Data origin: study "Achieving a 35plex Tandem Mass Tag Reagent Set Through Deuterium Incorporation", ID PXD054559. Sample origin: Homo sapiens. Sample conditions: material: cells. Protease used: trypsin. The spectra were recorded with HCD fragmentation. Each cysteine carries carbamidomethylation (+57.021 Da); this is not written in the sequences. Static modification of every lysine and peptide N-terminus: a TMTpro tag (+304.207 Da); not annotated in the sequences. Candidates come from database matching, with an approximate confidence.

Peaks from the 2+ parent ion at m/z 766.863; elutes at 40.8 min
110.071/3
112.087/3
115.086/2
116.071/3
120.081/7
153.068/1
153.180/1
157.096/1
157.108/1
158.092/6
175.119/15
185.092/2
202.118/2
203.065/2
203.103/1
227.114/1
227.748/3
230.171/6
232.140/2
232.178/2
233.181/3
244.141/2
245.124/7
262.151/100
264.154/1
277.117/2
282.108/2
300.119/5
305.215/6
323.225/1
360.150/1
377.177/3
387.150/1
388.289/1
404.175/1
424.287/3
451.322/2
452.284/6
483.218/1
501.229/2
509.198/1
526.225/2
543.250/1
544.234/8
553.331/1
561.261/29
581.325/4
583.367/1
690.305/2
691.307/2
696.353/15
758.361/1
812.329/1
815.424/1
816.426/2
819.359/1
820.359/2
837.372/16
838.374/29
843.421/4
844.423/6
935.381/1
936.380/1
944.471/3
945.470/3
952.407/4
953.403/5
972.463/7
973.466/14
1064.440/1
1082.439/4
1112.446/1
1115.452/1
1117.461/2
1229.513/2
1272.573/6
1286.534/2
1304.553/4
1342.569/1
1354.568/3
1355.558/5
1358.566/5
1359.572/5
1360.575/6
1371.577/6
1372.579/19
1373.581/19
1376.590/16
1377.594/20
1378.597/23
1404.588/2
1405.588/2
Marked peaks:
* 112.09 = imm. R-NH3
* 120.08 = imm. F
* 157.10 = internal-PS-CO
* 157.11 = y(1)-H2O
* 158.09 = y(1)-NH3
* 175.12 = y(1)
* 185.09 = internal-PS
* 203.07 = internal-SD
* 244.14 = y(2)-H2O
* 245.12 = y(2)-NH3
* 262.15 = y(2)
* 277.12 = internal-FE
* 282.11 = internal-PSD-H2O
* 300.12 = internal-PSD
* 305.22 = tag ion
* 360.15 = y(3)-NH3
* 377.18 = y(3)
* 387.15 = internal-PSDS
* 424.29 = a(1)
* 452.28 = b(1)
* 543.25 = y(5)-H2O
* 544.23 = y(5)-NH3
* 553.33 = a(2)
* 561.26 = y(5)
* 581.33 = b(2)
* 690.31 = y(6)
* 696.35 = b(3)
* 815.42 = a(4)
* 819.36 = y(7)-H2O
* 837.37 = y(7)
* 843.42 = b(4)
* 935.38 = y(8)-NH3
* 936.38 = y(8)-NH3 13C
* 944.47 = a(5)
* 945.47 = a(5) 13C
* 952.41 = y(8)
* 972.46 = b(5)
Top hit: FEDFEPSDSR, 99%
Calculated monoisotopic mass: 1531.7115 Da
Backbone bonds with an ion: 8 of 9
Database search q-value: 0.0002
Taxon: Homo sapiens
Residues the ladder does not order: P6-S7